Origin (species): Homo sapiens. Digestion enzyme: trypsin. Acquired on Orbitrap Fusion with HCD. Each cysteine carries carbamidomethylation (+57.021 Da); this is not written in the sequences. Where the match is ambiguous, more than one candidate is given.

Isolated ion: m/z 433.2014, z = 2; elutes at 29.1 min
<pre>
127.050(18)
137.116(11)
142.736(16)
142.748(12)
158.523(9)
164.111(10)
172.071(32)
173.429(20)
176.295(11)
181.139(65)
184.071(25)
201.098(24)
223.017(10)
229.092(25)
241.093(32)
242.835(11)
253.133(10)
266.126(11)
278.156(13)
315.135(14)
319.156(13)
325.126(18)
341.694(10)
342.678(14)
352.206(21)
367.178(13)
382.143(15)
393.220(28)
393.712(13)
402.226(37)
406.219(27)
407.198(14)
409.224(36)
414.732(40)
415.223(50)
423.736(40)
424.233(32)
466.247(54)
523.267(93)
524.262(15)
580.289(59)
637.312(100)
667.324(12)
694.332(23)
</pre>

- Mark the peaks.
  181.139: y1 +R[Label:13C(6)]
352.206: y4 +GGG
409.224: y5 +G
466.247: y6 +G
523.267: y7 +G
580.289: y8 +G
637.312: y9 +G
319.156: y9^2
694.332: y10 +G
172.071: b3 +GGG
229.092: b4 +G
164.111: y1-NH3
278.156: y3-NH3
325.126: b6-H2O
382.143: b7-H2O
201.098: a4

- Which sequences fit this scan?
  GGGGGGGGGGGGR[Label:13C(6)], probability 0.99

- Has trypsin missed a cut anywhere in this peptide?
  No missed sites.

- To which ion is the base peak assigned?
  The ion at m/z 637.312 is y9, corresponding to the last 9 residues (GGGGGGGGR), charge 1+.

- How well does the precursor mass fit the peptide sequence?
  Against the calculated m/z of 433.2020, the error is -1.3 ppm.